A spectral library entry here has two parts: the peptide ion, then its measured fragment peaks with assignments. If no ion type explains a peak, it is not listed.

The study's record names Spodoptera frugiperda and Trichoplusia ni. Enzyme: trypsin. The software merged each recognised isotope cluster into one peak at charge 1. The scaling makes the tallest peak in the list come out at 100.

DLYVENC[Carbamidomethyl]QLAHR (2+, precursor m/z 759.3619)
- 1289.605  10 y10
- 1272.571  2 y10-17
- 1126.542  34 y9
- 1027.474  56 y8
- 1010.453  9 y8-17
- 1009.463  4 y8-18
- 898.430  34 y7
- 881.405  3 y7-17
- 784.387  13 y6
- 624.358  7 y5
- 607.328  1 y5-17
- 506.222  2 int(YVEN)
- 505.731  2 y8-17(2+)
- 505.236  2 y8-18(2+)
- 496.300  7 y4
- 491.254  2 b4
- 479.271  1 y4-17
- 403.139  2 int(NC[Carbamidomethyl]Q)
- 392.182  26 b3
- 383.216  16 y3
- 374.169  1 b3-18
- 366.189  2 y3-17
- 343.160  1 int(VEN)
- 312.178  13 y2
- 295.150  2 y2-17
- 263.138  8 int(YV)
- 244.092  2 int(EN)
- 235.144  17 int(YV-28)
- 229.118  40 b2
- 226.082  1 int(EN-18)
- 209.105  2 int(AH)
- 201.123  44 a2
- 175.119  30 y1
- 158.092  3 y1-17
- 157.109  1 y1-18
- 136.076  100 Y immonium
- 133.043  1 C(cam) immonium
- 112.087  1 R-17 immonium
- 110.072  9 H immonium
Probability: 99%

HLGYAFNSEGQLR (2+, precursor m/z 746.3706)
- 1354.676  29 y12
- 1241.591  100 y11
- 1224.572  6 y11-17
- 1184.572  12 y10
- 1021.504  20 y9
- 950.471  16 y8
- 473.284  12 y4
- 471.235  7 b4
- 290.161  16 b3-18
- 251.150  77 b2
- 223.155  77 a2
- 175.119  26 y1
- 158.092  4 y1-17
- 136.076  28 Y immonium
- 120.081  11 F immonium
- 110.072  100 H immonium
Probability: 99%

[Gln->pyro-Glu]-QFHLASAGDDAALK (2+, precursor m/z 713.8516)
- 1167.506  4 b12
- 1096.468  9 b11
- 1031.538  8 y11
- 1025.427  12 b10
- 918.453  26 y10
- 910.402  4 b9
- 900.439  2 y10-18
- 847.417  16 y9
- 795.376  2 b8
- 760.382  7 y8
- 738.355  2 b7
- 720.345  5 b7-18
- 689.344  7 y7
- 667.319  5 b6
- 649.311  8 b6-18
- 580.287  16 b5
- 517.299  7 y5
- 509.252  30 b4
- 481.256  16 a4
- 402.271  13 y4
- 396.167  100 b3
- 368.172  28 a3
- 359.120  3 int(AGDD)
- 331.234  11 y3
- 288.082  2 int(GDD)
- 285.132  2 int(FH)
- 260.197  16 y2
- 258.108  5 int(DAA)
- 251.150  6 int(HL)
- 242.186  3 y2-18
- 223.155  4 int(HL-28)
- 187.072  2 int(DA)
- 185.129  2 int(LA)
- 147.113  29 y1
- 130.086  17 y1-17
- 129.102  29 y1-18
- 129.066  2 int(AG)
- 120.081  19 F immonium
- 110.072  52 H immonium
Probability: 99%

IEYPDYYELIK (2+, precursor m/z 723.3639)
- 1203.593  10 y9
- 1040.530  59 y8
- 943.479  16 y7
- 828.450  16 y6
- 781.340  26 b6
- 763.326  3 b6-18
- 753.345  11 a6
- 668.255  26 int(PDYYE)
- 665.388  9 y5
- 571.204  4 int(DYYE)
- 569.260  6 int(YYEL)
- 539.213  11 int(YPDY)
- 502.323  9 y4
- 456.177  7 int(YYE)
- 442.161  3 int(DYY)
- 406.197  9 b3
- 376.150  24 int(YPD)
- 373.281  10 y3
- 327.134  6 int(YY)
- 299.139  3 int(YY-28)
- 293.113  9 int(EY)
- 265.118  8 int(EY-28)
- 260.197  8 y2
- 243.134  100 b2
- 227.175  3 int(LI)
- 215.139  87 a2
- 213.087  24 int(PD)
- 199.180  7 int(LI-28)
- 185.092  6 int(PD-28)
- 147.113  21 y1
- 136.076  90 Y immonium
- 130.086  10 y1-17
- 129.102  13 y1-18
Probability: 99%

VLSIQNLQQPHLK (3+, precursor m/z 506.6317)
- 1105.606  7 y9
- 1088.580  10 y9-17
- 977.549  20 y8
- 960.521  6 y8-17
- 863.508  7 y7
- 750.427  14 y6
- 733.399  22 y6-17
- 622.369  6 y5
- 605.342  16 y5-17
- 494.308  71 y4
- 443.223  12 int(SIQN)
- 397.255  14 y3
- 356.193  9 int(IQN)
- 348.203  7 int(PHL)
- 329.181  8 int(SIQ)
- 311.172  8 int(SIQ-18)
- 260.197  19 y2
- 213.159  28 b2
- 185.165  100 a2
- 147.113  43 y1
- 130.086  29 y1-17
- 129.102  49 y1-18
- 110.071  60 H immonium
Probability: 99%

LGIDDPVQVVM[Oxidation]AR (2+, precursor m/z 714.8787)
- 1145.559  14 y10
- 1081.564  24 y10-64
- 1030.534  10 y9
- 966.537  15 y9-64
- 915.508  60 y8
- 851.510  100 y8-64
- 818.455  7 y7
- 754.459  11 y7-64
- 719.387  29 y6
- 655.391  25 y6-64
- 591.329  18 y5
- 527.331  14 y5-64
- 514.251  9 b5
- 492.260  21 y4
- 428.263  11 y4-64
- 399.225  16 b4
- 393.191  9 y3
- 329.193  6 y3-64
- 284.196  8 b3
- 246.156  7 y2
- 175.119  39 y1
- 171.113  35 b2
- 158.092  12 y1-17
- 143.118  39 a2
- 112.087  5 R-17 immonium
Probability: 99%